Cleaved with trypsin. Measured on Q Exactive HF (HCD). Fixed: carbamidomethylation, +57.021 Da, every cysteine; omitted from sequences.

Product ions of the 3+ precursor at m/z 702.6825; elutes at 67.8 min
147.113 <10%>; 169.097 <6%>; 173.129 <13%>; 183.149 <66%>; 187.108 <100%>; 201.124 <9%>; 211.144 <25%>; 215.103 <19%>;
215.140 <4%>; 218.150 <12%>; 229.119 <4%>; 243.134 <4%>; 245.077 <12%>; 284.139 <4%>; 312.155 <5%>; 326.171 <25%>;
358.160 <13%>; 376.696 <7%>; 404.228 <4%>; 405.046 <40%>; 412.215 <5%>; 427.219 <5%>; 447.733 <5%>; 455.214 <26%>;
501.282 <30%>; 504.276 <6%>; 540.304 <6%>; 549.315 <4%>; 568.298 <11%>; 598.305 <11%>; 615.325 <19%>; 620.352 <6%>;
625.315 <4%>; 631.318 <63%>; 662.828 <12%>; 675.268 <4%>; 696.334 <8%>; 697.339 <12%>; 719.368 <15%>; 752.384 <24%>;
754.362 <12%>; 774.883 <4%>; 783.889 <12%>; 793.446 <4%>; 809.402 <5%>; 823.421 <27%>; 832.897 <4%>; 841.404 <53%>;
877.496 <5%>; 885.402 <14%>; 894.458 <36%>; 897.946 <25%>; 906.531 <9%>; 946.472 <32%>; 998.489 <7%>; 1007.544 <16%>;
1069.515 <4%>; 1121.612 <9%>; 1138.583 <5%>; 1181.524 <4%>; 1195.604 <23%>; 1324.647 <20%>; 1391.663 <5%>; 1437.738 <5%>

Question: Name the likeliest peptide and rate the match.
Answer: {"DVPLDEIEGMLAAHNPWAK": 0.99}

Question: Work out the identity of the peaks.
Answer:
y1 147.113
internal PL-CO 183.149
a2 187.108
y2-NH3 201.124
internal PL 211.144
b2 215.103
internal EI-CO 215.140
y2 218.150
internal LD 229.119
internal EI 243.134
internal DE 245.077
internal PW 284.139
b3 312.155
internal PLD 326.171
internal LDE 358.160
y6++ 376.696
y3 404.228
y7++ 412.215
y8++ 447.733
internal PLDE 455.214
y4 501.282
y9++ 504.276
internal PLDEI 568.298
y11++ 598.305
y5 615.325
y17+++ 631.318
y12++ 662.828
internal PLDEIE 697.339
y13++ 719.368
y6 752.384
y14-H2O++ 774.883
y14++ 783.889
y7 823.421
y15-NH3++ 832.897
y15++ 841.404
y8 894.458
y16++ 897.946
y17++ 946.472
y9 1007.544
y10 1138.583
y11 1195.604
y12 1324.647
y13 1437.738